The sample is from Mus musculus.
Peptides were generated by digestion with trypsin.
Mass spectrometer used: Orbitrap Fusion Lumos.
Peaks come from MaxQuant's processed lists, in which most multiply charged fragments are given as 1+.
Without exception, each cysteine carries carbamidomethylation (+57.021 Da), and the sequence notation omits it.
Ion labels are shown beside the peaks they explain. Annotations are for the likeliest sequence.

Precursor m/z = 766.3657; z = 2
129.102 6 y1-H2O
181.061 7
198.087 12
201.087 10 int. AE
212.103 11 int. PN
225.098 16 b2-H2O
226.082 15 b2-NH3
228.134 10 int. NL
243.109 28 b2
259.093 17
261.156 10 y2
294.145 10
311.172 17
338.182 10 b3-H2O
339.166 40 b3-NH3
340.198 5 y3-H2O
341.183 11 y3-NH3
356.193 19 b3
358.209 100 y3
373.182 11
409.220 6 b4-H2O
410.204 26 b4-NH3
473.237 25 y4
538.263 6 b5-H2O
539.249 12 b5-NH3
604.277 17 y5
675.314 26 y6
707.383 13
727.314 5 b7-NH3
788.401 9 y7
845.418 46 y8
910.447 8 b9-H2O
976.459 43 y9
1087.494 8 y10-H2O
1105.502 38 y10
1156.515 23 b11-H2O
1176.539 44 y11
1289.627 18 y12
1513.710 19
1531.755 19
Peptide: QNLAEMGLAMDPNK, 0.99
Elemental formula: C63H106N18O22S2 | Error: -0.1 ppm | Bond coverage: 11 of 13 | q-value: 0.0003 | Organism: Mus musculus | Precursor neutral mass: 1530.717 Da | Residues whose order the peaks leave open: Q1-N2, N13-K14